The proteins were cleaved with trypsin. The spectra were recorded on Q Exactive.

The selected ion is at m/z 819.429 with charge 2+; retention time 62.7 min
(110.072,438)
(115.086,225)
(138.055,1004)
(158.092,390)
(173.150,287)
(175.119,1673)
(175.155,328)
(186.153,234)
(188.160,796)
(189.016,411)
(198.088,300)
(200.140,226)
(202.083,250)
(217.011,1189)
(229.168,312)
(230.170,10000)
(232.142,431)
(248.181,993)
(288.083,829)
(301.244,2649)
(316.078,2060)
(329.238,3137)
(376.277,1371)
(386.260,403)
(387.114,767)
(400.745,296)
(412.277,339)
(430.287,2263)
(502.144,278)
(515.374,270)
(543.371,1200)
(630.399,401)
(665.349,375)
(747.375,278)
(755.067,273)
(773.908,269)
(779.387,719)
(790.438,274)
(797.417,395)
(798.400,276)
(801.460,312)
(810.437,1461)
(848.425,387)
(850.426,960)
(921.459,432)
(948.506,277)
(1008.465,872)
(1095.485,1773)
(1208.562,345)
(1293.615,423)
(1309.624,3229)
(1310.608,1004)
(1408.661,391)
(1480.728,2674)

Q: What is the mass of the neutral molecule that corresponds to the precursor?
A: A neutral mass of 1636.843 Da follows from (m/z − 1.00728) × 2.

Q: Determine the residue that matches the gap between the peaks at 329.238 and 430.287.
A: That is a gap of 101.049, so it matches threonine (T) (residue mass 101.048).

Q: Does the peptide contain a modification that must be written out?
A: Yes, as follows: a TMT 6/10/11-plex tag on the N-terminus.

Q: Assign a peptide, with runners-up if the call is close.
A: [TMT6plex]-VTISCTGSNSNIGR (0.95)

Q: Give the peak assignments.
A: [(175.12, "y1"), (232.14, "y2"), (747.38, "y7"), (1008.47, "y10"), (1095.49, "y11"), (1208.56, "y12"), (1309.62, "y13"), (329.24, "b1"), (430.29, "b2"), (543.37, "b3"), (630.40, "b4"), (1293.62, "b11"), (158.09, "y1-NH3"), (412.28, "b2-H2O"), (301.24, "a1"), (515.37, "a3"), (810.44, "p-H2O++"), (230.17, "whole tag")]

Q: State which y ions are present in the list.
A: y1, y2, y7, y10, y11, y12 and y13.

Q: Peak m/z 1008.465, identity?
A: For m/z 1008.465, the assignment is y10: the last 10 residues (CTGSNSNIGR), charge 1+.